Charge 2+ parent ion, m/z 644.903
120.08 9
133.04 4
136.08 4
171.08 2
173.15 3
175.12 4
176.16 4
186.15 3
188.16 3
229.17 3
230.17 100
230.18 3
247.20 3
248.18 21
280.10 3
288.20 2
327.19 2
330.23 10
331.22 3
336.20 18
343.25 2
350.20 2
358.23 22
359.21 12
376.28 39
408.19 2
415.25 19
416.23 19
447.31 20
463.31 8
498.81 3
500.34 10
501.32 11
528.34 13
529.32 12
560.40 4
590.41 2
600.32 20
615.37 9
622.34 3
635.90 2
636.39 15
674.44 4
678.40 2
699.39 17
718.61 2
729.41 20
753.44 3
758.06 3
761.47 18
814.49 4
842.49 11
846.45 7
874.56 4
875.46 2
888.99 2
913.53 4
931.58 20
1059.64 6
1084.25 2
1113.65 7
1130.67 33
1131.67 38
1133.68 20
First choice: [+229.1629]-QGLSNLAK[+229.1629], near certain, 99%
Elemental formula: C51[13C]8H103N13[15N]2O16; Matched intensity: 51%; Bonds covered: 7 of 7; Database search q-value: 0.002; Organism: Homo sapiens; Neutral mass: 1287.791 Da; Cleavage: one end was not made by the enzyme
Ions assigned: y(1) 376.28, y(2) 447.31, y(3) 560.40, y(4) 674.44, y(5) 761.47, y(6) 874.56, y(7) 931.58, b(1) 358.23, b(2) 415.25, b(3) 528.34, b(4) 615.37, b(5) 729.41, b(6) 842.49, b(7) 913.53, a(1) 330.23, a(3) 500.34, a(6) 814.49, prec-H2O²⁺ 635.90, prec-NH3²⁺ 636.39, intact tag 230.17

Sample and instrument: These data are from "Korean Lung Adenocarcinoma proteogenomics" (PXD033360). The origin of the sample is Homo sapiens. Sample details: material: lung tissue; clinical group: never-smoker lung adenocarcinoma without EGFR or ALK alteration; extract: tryptic peptides, high-pH reversed-phase fraction, global proteome; fraction: 12. Digestion: trypsin. Data were collected with HCD fragmentation on Q Exactive.